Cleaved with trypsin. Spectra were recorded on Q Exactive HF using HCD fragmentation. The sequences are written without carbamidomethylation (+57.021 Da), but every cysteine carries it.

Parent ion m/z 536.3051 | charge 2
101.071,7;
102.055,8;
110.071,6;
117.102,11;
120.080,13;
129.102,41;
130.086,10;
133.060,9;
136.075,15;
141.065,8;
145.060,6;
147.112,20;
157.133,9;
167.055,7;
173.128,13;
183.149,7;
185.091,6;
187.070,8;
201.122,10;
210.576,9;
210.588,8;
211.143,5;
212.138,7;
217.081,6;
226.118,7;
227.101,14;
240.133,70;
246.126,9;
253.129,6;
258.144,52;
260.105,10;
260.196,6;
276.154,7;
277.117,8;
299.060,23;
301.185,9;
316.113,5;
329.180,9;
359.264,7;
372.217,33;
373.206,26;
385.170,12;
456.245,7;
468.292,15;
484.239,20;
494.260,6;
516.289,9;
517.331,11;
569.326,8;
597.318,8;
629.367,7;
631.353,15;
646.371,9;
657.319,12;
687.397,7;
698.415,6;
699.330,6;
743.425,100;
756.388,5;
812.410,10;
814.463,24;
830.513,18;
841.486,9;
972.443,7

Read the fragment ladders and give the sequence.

Precursor (2+) at m/z 536.3051: neutral mass 1070.596 Da.

y-ion ladder, read starting at the C-terminus, from H2O plus a proton (19.018):
y1 147.112: +128.094 = K
y2 260.196: +113.084 = L/I
y3 359.264: +99.068 = V
y5 517.331: +158.067 = tentatively A + S, or G + T, order unknown
y6 646.371: +129.040 = E
y7 743.425: +97.054 = P
y8 814.463: +71.038 = A
Interval from the last y ion to the full peptide (MH+): 257.14 = tentatively E + K, or R + T, order unknown

For the b series, read from the N-terminus and start from a proton (1.007):
b2 145.060: +144.053 = tentatively G + S, order unknown
b3 258.144: +113.084 = L/I
b4 329.180: +71.036 = A
b 812.410: +483.230 = a gap that this step does not resolve
MH+ minus water minus the last b ion: 241.18 = tentatively K + L/I, order unknown

These singly charged ions give only part of the sequence: <gap 144.053>LAPE<gap 158.067>VLK. Leu and Ile weigh the same, so both are written L.

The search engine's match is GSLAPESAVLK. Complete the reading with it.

144.053 Da is GS, whose residues add up to 144.053.
158.067 Da is SA, whose residues add up to 158.069.
Calculated mass 1070.597 Da; observed 1070.596 Da.

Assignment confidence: 0.99
Labelled peaks: 102.055 -> Imm-E, 129.102 -> y1-H2O, 130.086 -> y1-NH3, 145.060 -> b2, 147.112 -> y1, 173.128 -> int SL-CO, 201.122 -> int SL, 217.081 -> int ES, 227.101 -> int PE, 240.133 -> b3-H2O, 258.144 -> b3, 260.196 -> y2, 301.185 -> a4, 329.180 -> b4, 359.264 -> y3, 372.217 -> y7++, 385.170 -> int APES, 484.239 -> int PESAV, 517.331 -> y5, 597.318 -> int PESAVL, 646.371 -> y6, 743.425 -> y7, 812.410 -> b9, 814.463 -> y8